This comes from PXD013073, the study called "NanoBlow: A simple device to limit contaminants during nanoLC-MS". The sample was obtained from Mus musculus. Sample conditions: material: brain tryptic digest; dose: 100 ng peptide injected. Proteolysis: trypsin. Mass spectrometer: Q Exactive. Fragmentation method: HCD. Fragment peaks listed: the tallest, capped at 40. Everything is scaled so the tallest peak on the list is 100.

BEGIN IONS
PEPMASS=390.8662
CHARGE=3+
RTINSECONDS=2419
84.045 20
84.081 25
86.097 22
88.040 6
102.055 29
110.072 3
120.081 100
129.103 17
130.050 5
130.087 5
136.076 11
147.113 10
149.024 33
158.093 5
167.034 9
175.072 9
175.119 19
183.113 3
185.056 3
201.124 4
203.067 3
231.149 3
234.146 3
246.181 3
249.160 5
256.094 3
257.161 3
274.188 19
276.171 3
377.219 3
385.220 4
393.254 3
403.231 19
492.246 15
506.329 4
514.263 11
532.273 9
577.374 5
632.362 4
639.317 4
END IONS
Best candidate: KFTDFEEVR
Conf.: 99%
Modifications: none
Elemental formula: C53H79N13O17
Calculated mass: 1169.5717 Da
Precursor error: +4.3 ppm
Intensity explained: 63%
Bonds covered: 7 of 8
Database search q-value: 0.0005
Source protein: Dynamin-1 (Dnm1, P39053)
Position in protein: 90-98
Observed mass: 1169.577 Da
Stretches of unproven order: K1-F2
Peaks accounted for: 175.119 = y(1), 274.188 = y(2), 403.231 = y(3), 532.273 = y(4), 276.171 = b(2), 377.219 = b(3), 492.246 = b(4), 639.317 = b(5), 158.093 = y(1)-NH3, 257.161 = y(2)-NH3, 385.220 = y(3)-H2O, 514.263 = y(4)-H2O, 84.045 = E-H2O immonium, 84.081 = K-NH3 immonium, 88.040 = D immonium, 102.055 = E immonium, 120.081 = F immonium